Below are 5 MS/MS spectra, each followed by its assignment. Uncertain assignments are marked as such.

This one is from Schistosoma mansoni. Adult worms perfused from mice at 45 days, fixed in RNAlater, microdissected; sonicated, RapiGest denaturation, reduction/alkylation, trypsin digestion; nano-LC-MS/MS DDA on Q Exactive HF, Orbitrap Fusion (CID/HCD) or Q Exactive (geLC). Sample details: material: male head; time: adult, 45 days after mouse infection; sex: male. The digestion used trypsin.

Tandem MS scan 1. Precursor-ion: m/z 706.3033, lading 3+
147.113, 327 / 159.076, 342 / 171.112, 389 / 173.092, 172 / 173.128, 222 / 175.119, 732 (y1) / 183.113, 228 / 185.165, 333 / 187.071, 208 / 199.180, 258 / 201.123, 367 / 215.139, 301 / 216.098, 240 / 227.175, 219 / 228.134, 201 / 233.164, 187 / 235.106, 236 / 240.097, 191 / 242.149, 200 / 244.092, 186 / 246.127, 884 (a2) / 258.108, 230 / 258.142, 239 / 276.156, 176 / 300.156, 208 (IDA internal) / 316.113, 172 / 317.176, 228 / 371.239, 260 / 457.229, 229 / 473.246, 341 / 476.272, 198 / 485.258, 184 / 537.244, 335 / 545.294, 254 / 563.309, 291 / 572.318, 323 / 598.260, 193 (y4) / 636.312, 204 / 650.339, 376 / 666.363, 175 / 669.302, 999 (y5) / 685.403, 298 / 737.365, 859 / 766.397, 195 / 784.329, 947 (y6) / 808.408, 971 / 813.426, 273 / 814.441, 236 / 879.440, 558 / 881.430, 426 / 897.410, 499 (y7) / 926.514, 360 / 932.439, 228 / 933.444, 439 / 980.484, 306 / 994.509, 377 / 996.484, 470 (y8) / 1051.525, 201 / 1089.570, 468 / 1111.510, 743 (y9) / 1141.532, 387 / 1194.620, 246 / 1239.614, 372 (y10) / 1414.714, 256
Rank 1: C[+57.0215]LDDDQMKDVIDAMYER, probability 99%
Modifications: carbamidomethylation on C1
Molecular formula: C86H137N23O33S3
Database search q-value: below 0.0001
Organism: Schistosoma mansoni
Precursor neutral mass: 2115.888 Da
Another precursor seems to contribute: DAEVKPSDIGEIILVGGM[+15.9949]TR [z=3] - b2 187.071, b3 316.113, y5 537.244, y6 636.312, b11 1141.532

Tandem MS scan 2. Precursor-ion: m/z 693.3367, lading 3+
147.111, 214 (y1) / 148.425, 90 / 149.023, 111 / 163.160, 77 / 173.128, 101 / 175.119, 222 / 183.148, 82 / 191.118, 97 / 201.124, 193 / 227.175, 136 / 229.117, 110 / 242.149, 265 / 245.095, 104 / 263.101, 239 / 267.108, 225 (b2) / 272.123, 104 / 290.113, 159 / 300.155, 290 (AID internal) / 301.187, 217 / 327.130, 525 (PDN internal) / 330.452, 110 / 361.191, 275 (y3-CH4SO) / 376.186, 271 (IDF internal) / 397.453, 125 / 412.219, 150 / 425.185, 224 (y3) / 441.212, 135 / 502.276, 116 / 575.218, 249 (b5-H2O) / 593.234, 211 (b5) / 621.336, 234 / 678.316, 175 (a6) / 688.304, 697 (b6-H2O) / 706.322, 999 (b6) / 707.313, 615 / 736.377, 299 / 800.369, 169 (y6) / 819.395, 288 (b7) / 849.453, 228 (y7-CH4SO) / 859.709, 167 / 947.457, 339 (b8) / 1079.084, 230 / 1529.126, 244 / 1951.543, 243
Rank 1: EHPDNLIQFAIDFLMM[+15.9949]K, probability 45%; alternatively EHPDNLIQFAIDFLM[+15.9949]MK, probability 45%
Too few site-determining ions to place the modification firmly.
Organism: Schistosoma mansoni
Precursor neutral mass: 2076.988 Da

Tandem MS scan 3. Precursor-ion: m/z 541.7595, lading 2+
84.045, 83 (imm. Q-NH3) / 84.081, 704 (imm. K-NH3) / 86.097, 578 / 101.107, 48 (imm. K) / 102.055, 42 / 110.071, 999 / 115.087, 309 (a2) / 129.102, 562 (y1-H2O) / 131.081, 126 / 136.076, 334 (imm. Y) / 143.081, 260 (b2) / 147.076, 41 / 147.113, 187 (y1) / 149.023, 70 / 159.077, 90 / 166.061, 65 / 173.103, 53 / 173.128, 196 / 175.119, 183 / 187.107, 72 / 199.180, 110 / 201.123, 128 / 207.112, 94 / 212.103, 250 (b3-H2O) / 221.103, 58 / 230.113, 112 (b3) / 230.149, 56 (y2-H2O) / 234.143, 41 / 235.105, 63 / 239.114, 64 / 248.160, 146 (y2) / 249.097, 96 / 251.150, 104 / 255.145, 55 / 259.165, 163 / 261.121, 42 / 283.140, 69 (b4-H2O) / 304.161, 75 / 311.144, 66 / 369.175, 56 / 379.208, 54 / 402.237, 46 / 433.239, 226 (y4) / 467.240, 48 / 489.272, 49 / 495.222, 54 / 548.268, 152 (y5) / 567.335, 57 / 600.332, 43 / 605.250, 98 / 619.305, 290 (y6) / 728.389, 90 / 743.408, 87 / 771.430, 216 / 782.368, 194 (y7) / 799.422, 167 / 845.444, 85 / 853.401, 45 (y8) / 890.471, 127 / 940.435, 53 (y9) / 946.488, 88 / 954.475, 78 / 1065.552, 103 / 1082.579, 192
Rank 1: AASAYADGQTK, probability 99%
Modifications: none
Molecular formula: C45H71N13O18
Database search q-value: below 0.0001
Organism: Schistosoma mansoni
Precursor neutral mass: 1081.504 Da

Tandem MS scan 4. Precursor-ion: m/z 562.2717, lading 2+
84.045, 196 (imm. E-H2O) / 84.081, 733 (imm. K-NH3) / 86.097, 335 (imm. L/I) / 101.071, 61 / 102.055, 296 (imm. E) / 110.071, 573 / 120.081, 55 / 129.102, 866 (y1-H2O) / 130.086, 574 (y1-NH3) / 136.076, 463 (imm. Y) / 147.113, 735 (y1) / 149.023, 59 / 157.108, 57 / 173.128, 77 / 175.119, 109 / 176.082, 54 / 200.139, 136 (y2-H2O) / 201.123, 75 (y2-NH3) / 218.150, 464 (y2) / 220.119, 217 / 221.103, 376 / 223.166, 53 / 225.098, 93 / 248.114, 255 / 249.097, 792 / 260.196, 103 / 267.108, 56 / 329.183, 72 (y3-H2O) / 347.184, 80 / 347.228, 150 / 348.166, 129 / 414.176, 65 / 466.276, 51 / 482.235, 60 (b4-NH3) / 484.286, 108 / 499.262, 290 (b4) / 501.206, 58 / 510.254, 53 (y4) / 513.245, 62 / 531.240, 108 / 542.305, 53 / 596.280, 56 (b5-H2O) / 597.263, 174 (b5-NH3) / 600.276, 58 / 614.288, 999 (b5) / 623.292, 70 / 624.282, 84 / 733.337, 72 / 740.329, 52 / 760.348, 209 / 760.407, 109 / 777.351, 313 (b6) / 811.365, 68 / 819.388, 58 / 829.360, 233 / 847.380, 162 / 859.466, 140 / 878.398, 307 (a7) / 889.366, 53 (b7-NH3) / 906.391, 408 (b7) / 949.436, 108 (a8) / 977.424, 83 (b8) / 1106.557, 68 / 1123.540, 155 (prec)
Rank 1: RNIDDYEAK, probability 99%
Modifications: none
Molecular formula: C47H74N14O18
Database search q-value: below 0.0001
Organism: Schistosoma mansoni
Precursor neutral mass: 1122.529 Da

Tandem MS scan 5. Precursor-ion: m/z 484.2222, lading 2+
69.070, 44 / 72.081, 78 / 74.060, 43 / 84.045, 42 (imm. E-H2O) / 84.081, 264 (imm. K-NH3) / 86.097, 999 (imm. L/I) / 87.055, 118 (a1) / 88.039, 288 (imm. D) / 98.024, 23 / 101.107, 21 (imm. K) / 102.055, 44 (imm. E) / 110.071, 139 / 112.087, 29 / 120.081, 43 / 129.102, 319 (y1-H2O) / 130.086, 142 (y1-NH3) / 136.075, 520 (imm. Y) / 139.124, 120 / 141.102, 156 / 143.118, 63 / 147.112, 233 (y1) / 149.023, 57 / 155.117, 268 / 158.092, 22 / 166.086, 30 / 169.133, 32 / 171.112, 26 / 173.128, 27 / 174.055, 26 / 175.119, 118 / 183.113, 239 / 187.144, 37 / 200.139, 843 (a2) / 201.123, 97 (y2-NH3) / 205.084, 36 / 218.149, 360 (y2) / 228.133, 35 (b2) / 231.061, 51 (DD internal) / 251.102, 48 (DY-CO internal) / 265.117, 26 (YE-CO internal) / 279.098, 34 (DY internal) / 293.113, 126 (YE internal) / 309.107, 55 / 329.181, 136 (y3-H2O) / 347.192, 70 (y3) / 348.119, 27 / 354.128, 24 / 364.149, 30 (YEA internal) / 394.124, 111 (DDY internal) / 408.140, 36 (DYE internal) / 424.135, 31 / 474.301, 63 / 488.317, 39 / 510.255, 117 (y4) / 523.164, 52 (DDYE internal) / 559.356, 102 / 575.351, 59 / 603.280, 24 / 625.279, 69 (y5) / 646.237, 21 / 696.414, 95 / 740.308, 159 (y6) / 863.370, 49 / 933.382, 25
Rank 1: NIDDYEAK, probability 99%
Modifications: none
Molecular formula: C41H62N10O17
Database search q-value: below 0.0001
Organism: Schistosoma mansoni
Precursor neutral mass: 966.430 Da